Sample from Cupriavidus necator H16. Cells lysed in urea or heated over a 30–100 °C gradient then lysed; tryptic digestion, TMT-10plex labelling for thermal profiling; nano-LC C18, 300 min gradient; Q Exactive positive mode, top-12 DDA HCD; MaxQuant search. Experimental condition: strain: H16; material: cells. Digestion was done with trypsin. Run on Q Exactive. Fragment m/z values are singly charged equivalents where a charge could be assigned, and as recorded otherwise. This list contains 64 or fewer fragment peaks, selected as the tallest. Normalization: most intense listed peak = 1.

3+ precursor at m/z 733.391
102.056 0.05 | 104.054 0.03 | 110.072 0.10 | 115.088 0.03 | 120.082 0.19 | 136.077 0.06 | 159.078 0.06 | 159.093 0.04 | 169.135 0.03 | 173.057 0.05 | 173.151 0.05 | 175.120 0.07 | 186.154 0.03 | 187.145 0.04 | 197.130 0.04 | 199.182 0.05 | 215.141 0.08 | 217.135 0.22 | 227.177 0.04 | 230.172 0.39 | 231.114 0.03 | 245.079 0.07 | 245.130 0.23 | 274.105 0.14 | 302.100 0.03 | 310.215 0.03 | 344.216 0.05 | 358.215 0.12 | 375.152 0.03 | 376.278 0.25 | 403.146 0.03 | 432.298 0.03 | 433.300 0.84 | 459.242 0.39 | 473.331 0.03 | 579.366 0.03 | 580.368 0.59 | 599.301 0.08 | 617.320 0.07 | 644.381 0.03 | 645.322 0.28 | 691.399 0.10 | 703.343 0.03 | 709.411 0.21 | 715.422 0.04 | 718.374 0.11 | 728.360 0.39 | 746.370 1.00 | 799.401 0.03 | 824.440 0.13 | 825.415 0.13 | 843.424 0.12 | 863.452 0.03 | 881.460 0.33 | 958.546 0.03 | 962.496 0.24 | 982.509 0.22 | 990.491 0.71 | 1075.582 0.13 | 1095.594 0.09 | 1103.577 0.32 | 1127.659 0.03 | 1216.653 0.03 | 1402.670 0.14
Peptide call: (+229.16)-NDWTPFLLTGDEFGK(+229.16) - 0.99
Molecular formula: C97[13C]8H154N20[15N]2O29 | Monoisotopic mass: 2197.1461 Da | Backbone bonds with an ion: 14 of 14 | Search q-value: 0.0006 | Protein: Probable extra-cytoplasmic solute receptor,putative component of transport system, tripartite tricarboxylate transport (TTT) family (H16_A3718, Q0K5E7) | Location: 288-302 | Protein's organism: Cupriavidus necator | Measured neutral mass: 2197.151 Da
Fragment assignments: 102.056 immonium E, 120.082 immonium F, 159.078 TG internal, 159.093 immonium W, 173.057 GD internal, 187.145 LT-CO internal, 197.130 LT-H2O internal, 199.182 LL-CO internal, 215.141 LT internal, 217.135 PF-CO internal, 227.177 LL internal, 230.172 cleaved tag, 245.079 DE internal, 245.130 PF internal, 274.105 TGD internal, 302.100 GDE internal, 344.216 b1+, 358.215 PFL internal, 376.278 y1+, 403.146 TGDE internal, 433.300 y2+, 459.242 b2+, 580.368 y3+, 645.322 b3+, 691.399 y4-H2O+, 709.411 y4+, 718.374 a4+, 728.360 b4-H2O+, 746.370 b4+, 824.440 y5+, 825.415 b5-H2O+, 843.424 b5+, 863.452 y6-H2O+, 881.460 y6+, 962.496 a6+, 982.509 y7+, 990.491 b6+, 1075.582 a7+, 1095.594 y8+, 1103.577 b7+, 1216.653 b8+